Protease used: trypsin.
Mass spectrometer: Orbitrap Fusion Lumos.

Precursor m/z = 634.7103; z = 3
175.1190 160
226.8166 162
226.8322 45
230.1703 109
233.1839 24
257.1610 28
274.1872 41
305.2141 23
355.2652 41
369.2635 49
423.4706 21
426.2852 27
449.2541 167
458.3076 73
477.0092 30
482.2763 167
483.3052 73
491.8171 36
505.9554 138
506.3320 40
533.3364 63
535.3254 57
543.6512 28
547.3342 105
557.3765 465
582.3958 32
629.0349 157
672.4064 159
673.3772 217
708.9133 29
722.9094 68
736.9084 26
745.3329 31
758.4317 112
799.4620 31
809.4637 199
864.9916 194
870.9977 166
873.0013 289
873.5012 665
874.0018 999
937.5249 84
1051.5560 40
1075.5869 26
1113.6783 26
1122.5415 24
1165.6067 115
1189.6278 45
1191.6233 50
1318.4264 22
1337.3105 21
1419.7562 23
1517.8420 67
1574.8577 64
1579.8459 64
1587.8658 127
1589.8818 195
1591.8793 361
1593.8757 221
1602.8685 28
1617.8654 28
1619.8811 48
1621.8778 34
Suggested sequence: (tmtpro)-K(tmtpro)NNQHDVAIVR (very strong, 99%)
PTMs: a TMTpro tag on the N-terminus and a TMTpro tag on K1
Calculated monoisotopic mass: 1901.1092 Da
Precursor error: -0.1 ppm
Share of listed intensity explained: 30%
Cleavages seen: 10 of 10
Fragment ions:
175.1190 160 y(1)
226.8166 162 unknown
226.8322 45 unknown
230.1703 109 unknown
233.1839 24 unknown
257.1610 28 y(2)-NH3
274.1872 41 y(2)
305.2141 23 whole tag
355.2652 41 unknown
369.2635 49 b(1)++
423.4706 21 unknown
426.2852 27 b(2)++
449.2541 167 unknown
458.3076 73 y(4)
477.0092 30 unknown
482.2763 167 unknown
483.3052 73 b(3)++
491.8171 36 unknown
505.9554 138 unknown
506.3320 40 unknown
533.3364 63 unknown
535.3254 57 unknown
543.6512 28 unknown
547.3342 105 b(4)++
557.3765 465 y(5)
582.3958 32 unknown
629.0349 157 precursor-NH3+++
672.4064 159 y(6)
673.3772 217 b(6)++
708.9133 29 unknown
722.9094 68 b(7)++
736.9084 26 unknown
745.3329 31 unknown
758.4317 112 b(8)++
799.4620 31 unknown
809.4637 199 y(7)
864.9916 194 unknown
870.9977 166 unknown
873.0013 289 unknown
873.5012 665 unknown
874.0018 999 unknown
937.5249 84 y(8)
1051.5560 40 y(9)
1075.5869 26 unknown
1113.6783 26 unknown
1122.5415 24 unknown
1165.6067 115 y(10)
1189.6278 45 unknown
1191.6233 50 unknown
1318.4264 22 unknown
1337.3105 21 unknown
1419.7562 23 unknown
1517.8420 67 unknown
1574.8577 64 unknown
1579.8459 64 unknown
1587.8658 127 unknown
1589.8818 195 unknown
1591.8793 361 unknown
1593.8757 221 unknown
1602.8685 28 unknown
1617.8654 28 unknown
1619.8811 48 unknown
1621.8778 34 unknown